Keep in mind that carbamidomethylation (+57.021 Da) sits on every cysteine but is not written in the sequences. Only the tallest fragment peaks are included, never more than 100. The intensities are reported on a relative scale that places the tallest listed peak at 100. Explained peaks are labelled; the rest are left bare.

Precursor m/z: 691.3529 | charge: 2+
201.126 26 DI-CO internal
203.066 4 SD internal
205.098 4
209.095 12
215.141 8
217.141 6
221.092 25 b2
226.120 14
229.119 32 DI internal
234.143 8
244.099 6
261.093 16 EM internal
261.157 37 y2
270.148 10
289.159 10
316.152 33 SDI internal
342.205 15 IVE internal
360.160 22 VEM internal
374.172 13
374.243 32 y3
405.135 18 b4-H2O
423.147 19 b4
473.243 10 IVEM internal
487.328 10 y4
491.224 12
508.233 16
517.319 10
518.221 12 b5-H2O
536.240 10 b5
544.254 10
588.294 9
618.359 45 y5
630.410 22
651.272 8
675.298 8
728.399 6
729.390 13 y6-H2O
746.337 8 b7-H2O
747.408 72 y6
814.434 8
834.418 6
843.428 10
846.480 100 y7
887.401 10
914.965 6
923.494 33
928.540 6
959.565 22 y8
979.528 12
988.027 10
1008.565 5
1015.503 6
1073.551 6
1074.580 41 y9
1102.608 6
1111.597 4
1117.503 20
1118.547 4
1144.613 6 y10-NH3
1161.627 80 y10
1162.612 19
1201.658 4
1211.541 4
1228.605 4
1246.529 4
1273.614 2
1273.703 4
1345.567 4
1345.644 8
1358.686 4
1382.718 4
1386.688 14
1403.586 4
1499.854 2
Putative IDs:
#1 GYSDIVEMLLNK: 99%
Molecular formula: C61H100N14O20S
Monoisotopic mass: 1380.6959 Da
Precursor mass error: -3.4 ppm
Backbone bonds with an ion: 9 of 11
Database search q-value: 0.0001
Precursor neutral mass: 1380.691 Da
Order not fixed by the main ion series: G1-Y2, N11-K12

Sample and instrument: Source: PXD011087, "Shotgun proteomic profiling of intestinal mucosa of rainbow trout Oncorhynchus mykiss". The sample was sourced from Oncorhynchus mykiss. Rainbow trout were bath-exposed to Yersinia ruckeri biotype 1 (CSF007-82) or biotype 2 (A7959-11), or mock-exposed to sterile broth, and the posterior intestinal mucosa was sampled to profile proteome changes. Pools of three fish form three biological replicates per group; these runs are the information-dependent acquisition runs at 3 days post exposure. Sample conditions: material: posterior intestinal mucosa; treatment: mock exposure (sterile tryptic soya broth); time: 3 days post exposure; extract: FASP tryptic digest. Peptides were produced with trypsin as the protease. Tandem mass spectra were obtained on TripleTOF 5600.